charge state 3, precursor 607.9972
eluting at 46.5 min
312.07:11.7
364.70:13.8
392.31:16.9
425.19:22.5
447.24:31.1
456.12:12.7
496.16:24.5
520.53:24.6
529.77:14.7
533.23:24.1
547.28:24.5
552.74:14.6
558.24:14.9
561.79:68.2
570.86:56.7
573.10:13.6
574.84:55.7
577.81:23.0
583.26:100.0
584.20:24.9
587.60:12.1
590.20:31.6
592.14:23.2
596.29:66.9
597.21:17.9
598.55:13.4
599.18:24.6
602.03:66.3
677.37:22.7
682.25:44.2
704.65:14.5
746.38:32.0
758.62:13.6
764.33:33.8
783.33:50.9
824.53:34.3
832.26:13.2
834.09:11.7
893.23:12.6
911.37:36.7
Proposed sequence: (+304.21)-K(+100.02)GSSFQTVSALHR, high
Elemental formula: C73[13C]7H129N21[15N]2O25 | Matched intensity: 60% | Cleavages seen: 11 of 12 | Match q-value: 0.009 | Measured neutral mass: 1820.970 Da
Annotated peaks: y(2) 312.07; y(3) 425.19; y(4) 496.16; y(5) 583.26; y(6) 682.25; y(7) 783.33; y(7)(2+) 392.31; y(9)(2+) 529.77; b(1) 533.23; b(2) 590.20; b(3) 677.37; b(4) 764.33; b(7)(2+) 570.86; b(12)(2+) 824.53; b(7)-18(2+) 561.79; y(8)(2+) or b(5)(2+) 456.12; y(8) or b(5) 911.37; p-18(3+) 602.03; y(5) 13C 584.20

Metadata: Organism(s): Homo sapiens. For digestion, trypsin was used. Spectra from Orbitrap Fusion Lumos, fragmentation method CID. Low-resolution MS/MS; allow 0.5 m/z on fragment masses.